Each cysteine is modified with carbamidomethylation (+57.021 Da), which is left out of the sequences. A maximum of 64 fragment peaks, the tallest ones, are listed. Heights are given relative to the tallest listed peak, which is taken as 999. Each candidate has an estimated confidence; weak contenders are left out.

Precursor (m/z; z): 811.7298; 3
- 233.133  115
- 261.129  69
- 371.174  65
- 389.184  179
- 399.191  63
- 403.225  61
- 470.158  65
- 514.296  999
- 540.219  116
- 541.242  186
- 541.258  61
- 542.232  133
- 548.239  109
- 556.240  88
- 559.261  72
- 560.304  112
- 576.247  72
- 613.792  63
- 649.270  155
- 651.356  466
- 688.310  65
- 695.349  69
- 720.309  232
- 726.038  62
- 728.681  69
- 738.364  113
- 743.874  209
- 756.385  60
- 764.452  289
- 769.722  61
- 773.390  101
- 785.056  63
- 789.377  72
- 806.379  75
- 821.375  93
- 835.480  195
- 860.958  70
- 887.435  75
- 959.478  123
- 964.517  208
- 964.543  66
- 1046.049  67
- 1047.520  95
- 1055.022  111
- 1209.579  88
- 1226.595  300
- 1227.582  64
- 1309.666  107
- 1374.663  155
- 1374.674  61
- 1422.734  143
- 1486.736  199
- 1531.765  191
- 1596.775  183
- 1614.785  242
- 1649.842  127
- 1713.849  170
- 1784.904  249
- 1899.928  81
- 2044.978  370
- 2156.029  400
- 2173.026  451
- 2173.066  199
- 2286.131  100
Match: M(+15.99)IQEMAVQLFM(+15.99)DEALHPELR, near certain, 99%
Mods: oxidation on M1 and oxidation on M11
Calculated mass: 2432.1538 Da
Error: +5.6 ppm
Intensity explained: 63%
Backbone bonds with an ion: 13 of 19
Marked peaks: 233.13 a2, 261.13 b2, 371.17 b3-H2O, 389.18 b3, 514.30 y4, 613.79 y10^2+, 649.27 b5, 651.36 y5, 720.31 b6, 743.87 y12^2+, 764.45 y6, 835.48 y7, 964.52 y8, 1209.58 y10-NH3, 1226.60 y10, 1422.73 y12-CH4SO, 1486.74 y12, 1596.78 y13-H2O, 1614.79 y13, 1713.85 y14, 1784.90 y15, 2044.98 y17, 2156.03 y18-NH3, 2173.03 y18, 2286.13 y19

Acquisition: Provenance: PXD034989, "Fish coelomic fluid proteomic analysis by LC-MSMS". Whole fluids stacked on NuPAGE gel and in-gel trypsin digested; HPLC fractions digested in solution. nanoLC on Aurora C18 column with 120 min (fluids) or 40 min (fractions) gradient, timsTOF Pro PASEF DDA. Proteolysis was carried out with trypsin. MS used: timsTOF Pro.